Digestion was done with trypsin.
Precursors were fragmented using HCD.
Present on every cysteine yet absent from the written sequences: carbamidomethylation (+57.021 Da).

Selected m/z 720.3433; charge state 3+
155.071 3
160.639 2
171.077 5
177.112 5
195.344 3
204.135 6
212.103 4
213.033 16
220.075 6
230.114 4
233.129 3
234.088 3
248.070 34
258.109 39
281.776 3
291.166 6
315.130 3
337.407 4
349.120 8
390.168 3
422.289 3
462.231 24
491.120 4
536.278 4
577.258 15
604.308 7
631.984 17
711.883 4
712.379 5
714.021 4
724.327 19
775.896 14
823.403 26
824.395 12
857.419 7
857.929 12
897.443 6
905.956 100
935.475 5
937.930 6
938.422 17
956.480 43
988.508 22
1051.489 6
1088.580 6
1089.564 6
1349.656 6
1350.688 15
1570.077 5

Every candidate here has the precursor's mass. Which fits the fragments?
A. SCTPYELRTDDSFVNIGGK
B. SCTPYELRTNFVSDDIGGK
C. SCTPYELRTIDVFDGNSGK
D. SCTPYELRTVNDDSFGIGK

Final answer: C, SCTPYELRTIDVFDGNSGK. Matched fragment ions of the b and y series: 8 for A, 8 for B, 13 for C and 8 for D.

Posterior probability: 99%
Marked peaks:
ion	m/z
y2	204.135
y3	291.166
y5	462.231
y6	577.258
y7	724.327
y8	823.403
y9	938.422
y14++	775.896
y15++	857.419
y16++	905.956
y16+++	604.308
y17++	956.480
b2	248.070
b3	349.120
y16-NH3++	897.443
a2	220.075
int. PYE	390.168
y15++ iso1	857.929